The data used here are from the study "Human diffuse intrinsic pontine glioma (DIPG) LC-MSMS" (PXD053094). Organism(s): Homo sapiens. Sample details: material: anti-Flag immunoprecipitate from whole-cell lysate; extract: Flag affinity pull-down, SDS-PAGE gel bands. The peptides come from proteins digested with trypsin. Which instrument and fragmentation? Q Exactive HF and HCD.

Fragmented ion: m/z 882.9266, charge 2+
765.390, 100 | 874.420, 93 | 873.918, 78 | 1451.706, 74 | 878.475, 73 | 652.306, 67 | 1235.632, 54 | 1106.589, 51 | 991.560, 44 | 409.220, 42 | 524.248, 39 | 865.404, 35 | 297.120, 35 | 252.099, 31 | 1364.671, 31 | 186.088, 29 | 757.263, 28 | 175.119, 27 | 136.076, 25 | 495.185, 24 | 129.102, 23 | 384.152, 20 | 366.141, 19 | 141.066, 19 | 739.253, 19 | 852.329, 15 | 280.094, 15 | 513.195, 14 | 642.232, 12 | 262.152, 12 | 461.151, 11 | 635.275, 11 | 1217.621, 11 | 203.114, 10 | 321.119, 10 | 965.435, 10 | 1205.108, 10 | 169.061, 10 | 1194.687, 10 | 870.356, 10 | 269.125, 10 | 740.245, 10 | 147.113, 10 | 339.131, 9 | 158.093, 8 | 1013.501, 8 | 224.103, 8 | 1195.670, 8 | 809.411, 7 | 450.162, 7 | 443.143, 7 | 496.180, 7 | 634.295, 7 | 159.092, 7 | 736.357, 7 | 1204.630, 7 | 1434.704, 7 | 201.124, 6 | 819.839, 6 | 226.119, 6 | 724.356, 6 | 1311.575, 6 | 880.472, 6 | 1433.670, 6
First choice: (cam)-QQSEEDLLLQDFSR
Chance of being right: 35%
Measured neutral mass: 1763.839 Da
Peaks accounted for:
765.39	y6
874.42	p-NH3^2
873.92	p-H2O^2
1451.71	y12
878.48	y7
652.31	y5
1235.63	y10
1106.59	y9
991.56	y8
409.22	y3
524.25	y4
297.12	b2-NH3
1364.67	y11
186.09	b1
757.26	b6-NH3
175.12	y1
384.15	b3-NH3
513.20	b4-NH3
642.23	b5-NH3
262.15	y2
461.15	int. SEED
635.28	y5-NH3
1217.62	y10-H2O
870.36	b7-NH3
158.09	a1
634.30	y5-H2O